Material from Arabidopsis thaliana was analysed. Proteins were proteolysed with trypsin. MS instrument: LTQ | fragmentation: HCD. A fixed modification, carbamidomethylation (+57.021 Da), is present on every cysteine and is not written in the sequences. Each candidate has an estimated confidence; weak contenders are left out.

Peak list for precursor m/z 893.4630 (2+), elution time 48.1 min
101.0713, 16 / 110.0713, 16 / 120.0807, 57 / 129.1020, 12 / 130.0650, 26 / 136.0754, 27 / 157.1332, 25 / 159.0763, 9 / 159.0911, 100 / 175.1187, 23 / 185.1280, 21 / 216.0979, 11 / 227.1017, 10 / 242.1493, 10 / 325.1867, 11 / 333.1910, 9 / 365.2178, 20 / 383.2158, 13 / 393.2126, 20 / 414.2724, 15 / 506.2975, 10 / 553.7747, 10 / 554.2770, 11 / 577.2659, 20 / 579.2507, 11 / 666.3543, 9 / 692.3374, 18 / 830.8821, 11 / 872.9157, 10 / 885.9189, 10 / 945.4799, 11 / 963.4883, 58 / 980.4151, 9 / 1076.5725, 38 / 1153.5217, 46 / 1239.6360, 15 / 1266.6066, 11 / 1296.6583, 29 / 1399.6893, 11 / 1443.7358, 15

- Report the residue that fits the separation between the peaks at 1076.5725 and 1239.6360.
  The residue mass of tyrosine (Y) is 163.0633, which matches the gap of 163.0635.

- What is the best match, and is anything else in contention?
  - IAGTFGYLAPEYAVTGR [0.99]

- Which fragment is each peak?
  120.08 immonium F; 136.08 immonium Y; 157.13 a2; 159.08 int GT; 175.12 y1; 185.13 b2; 227.10 int PE; 242.15 b3; 325.19 b4-H2O; 333.19 y3; 666.35 y6; 692.34 b7-H2O; 945.48 y9-H2O; 963.49 y9; 1076.57 y10; 1239.64 y11; 1296.66 y12; 1443.74 y13

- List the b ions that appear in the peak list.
  b2 and b3.